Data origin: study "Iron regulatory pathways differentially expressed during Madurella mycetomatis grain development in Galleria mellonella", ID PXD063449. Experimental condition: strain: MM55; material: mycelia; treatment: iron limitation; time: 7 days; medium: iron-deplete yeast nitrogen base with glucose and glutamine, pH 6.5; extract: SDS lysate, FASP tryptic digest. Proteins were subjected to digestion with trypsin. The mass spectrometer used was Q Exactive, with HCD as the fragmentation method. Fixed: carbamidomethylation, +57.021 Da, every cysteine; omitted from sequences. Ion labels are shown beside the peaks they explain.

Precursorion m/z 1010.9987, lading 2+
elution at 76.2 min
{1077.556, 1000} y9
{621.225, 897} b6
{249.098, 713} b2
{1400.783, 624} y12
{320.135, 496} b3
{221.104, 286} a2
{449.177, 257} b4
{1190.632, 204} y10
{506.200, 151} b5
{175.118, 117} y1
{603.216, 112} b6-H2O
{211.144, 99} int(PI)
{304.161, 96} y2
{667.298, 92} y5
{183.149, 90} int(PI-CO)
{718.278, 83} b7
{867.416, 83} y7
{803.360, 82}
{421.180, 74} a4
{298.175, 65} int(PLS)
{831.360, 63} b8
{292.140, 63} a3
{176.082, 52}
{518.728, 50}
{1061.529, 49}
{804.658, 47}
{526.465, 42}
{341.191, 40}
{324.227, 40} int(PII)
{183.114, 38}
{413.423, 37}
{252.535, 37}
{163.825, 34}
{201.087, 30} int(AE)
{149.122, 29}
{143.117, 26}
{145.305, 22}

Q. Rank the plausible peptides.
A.
1. [Gln->pyro-Glu]-QHAEGDPIIPLSISFEER	99%

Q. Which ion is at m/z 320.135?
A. The ion b3 accounts for m/z 320.135: the first 3 residues (QHA), charge 1+.

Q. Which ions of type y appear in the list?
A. y1, y2, y5, y7, y9, y10 and y12.